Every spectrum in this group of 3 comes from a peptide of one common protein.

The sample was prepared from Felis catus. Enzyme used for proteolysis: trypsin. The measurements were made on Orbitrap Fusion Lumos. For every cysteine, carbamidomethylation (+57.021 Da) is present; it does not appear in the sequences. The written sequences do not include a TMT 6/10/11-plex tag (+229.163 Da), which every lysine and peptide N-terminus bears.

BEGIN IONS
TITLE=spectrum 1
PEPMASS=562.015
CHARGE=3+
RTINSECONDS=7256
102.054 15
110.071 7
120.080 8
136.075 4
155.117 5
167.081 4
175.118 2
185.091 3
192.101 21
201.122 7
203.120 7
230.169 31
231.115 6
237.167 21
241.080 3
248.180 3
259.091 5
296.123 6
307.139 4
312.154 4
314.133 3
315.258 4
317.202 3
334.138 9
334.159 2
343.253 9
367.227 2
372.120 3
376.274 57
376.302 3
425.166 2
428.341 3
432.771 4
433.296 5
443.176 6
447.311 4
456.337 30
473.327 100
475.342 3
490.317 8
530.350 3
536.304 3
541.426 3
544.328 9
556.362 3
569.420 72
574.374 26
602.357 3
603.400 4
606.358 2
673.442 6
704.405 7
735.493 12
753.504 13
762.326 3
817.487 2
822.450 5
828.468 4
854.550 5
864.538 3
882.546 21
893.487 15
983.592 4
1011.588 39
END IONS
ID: LILPSEEVTPK
Confidence: secure, 99%
What each peak is: 102.054 is Imm-E; 167.081 is int. PS-H2O; 185.091 is int. PS; 201.122 is int. VT; 230.169 is intact tag; 237.167 is y2²⁺; 241.080 is int. EE-H2O; 259.091 is int. EE; 296.123 is int. PSE-H2O; 314.133 is int. PSE; 315.258 is a1; 343.253 is b1; 376.274 is y1; 428.341 is a2; 443.176 is int. PSEE; 456.337 is b2; 473.327 is y2; 541.426 is a3; 556.362 is y3-H2O; 569.420 is b3; 574.374 is y3; 673.442 is y4; 735.493 is b5-H2O; 753.504 is b5; 854.550 is a6; 864.538 is b6-H2O; 882.546 is b6; 983.592 is a7; 1011.588 is b7

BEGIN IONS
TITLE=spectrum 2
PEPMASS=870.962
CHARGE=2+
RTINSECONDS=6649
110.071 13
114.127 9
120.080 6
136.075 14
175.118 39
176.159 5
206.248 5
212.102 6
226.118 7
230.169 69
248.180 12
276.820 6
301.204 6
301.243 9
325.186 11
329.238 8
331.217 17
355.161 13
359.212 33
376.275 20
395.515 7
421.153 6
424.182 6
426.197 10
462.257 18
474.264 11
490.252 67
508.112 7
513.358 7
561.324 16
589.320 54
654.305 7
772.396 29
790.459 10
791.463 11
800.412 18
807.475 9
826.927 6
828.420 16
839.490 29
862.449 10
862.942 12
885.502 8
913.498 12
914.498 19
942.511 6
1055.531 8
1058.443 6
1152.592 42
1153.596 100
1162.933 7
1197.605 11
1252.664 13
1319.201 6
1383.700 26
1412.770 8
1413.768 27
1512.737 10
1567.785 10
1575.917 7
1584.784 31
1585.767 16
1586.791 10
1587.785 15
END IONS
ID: EMVPNIPQEALDR
Confidence: secure, 99%
What each peak is: 175.118 is y1; 230.169 is intact tag; 325.186 is int. PNI; 331.217 is a1; 355.161 is int. PQE; 359.212 is b1; 426.197 is int. PQEA; 462.257 is a2; 474.264 is y4; 490.252 is b2; 561.324 is a3; 589.320 is b3; 654.305 is int. PQEALD; 800.412 is b5; 828.420 is y7; 862.449 is parent-NH3²⁺; 885.502 is a6; 913.498 is b6; 1152.592 is y10

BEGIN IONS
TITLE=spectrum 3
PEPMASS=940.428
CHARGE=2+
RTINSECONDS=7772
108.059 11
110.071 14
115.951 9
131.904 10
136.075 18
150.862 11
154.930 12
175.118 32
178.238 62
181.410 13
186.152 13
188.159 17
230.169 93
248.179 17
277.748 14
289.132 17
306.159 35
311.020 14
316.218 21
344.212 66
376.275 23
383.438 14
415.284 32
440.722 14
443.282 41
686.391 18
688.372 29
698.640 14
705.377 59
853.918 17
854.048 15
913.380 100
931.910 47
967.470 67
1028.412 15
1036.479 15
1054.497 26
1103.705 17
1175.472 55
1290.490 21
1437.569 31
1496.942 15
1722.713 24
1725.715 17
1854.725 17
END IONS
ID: NVFDFDSYNNEMR
Confidence: secure, 99%
What each peak is: 136.075 is Imm-Y; 175.118 is y1; 230.169 is intact tag; 289.132 is y2-NH3; 306.159 is y2; 316.218 is a1; 344.212 is b1; 415.284 is a2; 443.282 is b2; 705.377 is b4; 913.380 is y7; 931.910 is parent-NH3²⁺; 967.470 is b6; 1028.412 is y8; 1036.479 is b7-H2O; 1054.497 is b7; 1175.472 is y9; 1290.490 is y10; 1437.569 is y11

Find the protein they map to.
VWFA domain-containing protein (VWA8, A0ABI7Y807).